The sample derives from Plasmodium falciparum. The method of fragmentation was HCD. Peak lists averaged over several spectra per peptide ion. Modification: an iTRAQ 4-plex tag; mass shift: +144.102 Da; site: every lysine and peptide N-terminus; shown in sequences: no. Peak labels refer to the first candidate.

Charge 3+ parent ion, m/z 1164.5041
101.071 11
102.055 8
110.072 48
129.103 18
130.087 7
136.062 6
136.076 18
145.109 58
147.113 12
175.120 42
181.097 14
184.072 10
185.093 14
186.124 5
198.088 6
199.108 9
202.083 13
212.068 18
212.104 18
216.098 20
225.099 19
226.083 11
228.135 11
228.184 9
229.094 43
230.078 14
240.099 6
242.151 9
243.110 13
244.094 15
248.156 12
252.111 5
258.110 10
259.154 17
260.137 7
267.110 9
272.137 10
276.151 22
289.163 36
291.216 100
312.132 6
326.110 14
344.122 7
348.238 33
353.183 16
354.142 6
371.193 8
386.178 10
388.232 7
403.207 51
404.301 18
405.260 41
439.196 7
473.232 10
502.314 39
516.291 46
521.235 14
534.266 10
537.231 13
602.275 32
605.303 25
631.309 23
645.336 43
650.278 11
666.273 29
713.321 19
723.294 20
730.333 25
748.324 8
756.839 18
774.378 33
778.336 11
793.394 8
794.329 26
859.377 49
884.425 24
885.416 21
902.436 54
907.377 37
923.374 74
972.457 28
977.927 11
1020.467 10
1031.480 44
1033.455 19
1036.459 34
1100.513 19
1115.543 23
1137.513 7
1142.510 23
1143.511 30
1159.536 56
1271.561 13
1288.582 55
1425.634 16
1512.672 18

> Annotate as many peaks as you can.
175.120: y1
289.163: y2
403.207: y3
516.291: y4
645.336: y5
774.378: y6
902.436: y7
1031.480: y8
1159.536: y9
1288.582: y10
1425.634: y11
713.321: y11^2
1512.672: y12
756.839: y12^2
977.927: y17^2
276.151: b1
537.231: b3
666.273: b4
723.294: b5
794.329: b6
923.374: b7
1036.459: b8
272.137: y2-NH3
386.178: y3-NH3
884.425: y7-H2O
885.416: y7-NH3
1142.510: y9-NH3
1271.561: y10-NH3
748.324: y12-NH3^2
1033.455: y18-NH3^2
473.232: b3-CH4SO
602.275: b4-CH4SO
730.333: b6-CH4SO
859.377: b7-CH4SO
972.457: b8-CH4SO
1100.513: b9-CH4SO
248.156: a1
216.098: internal NE-CO
225.099: internal SH
226.083: internal NE-H2O
228.135: internal IN
229.094: internal NN
240.099: internal EQ-H2O
242.151: internal IQ
243.110: internal NQ
244.094: internal NE
258.110: internal EQ
267.110: internal HE
353.183: internal EIQ-H2O
354.142: internal SHE
371.193: internal EIQ
439.196: internal VDSH
101.071: immonium Q
102.055: immonium E
110.072: immonium H
145.109: cleaved tag
1143.511: y9-NH3 M+1

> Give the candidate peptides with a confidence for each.
MM(ox)NEGAEIQMNQGGNVDSHEQEQEEINNR [90%] / M(ox)MNEGAEIQMNQGGNVDSHEQEQEEINNR [5%]

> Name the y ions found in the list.
y1, y2, y3, y4, y5, y6, y7, y8, y9, y10, y11, y12 and y17.

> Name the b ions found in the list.
b1, b3, b4, b5, b6, b7 and b8.

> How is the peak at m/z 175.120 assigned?
The annotation at m/z 175.120 is y1, which stands for the last residue (R), charge 1+.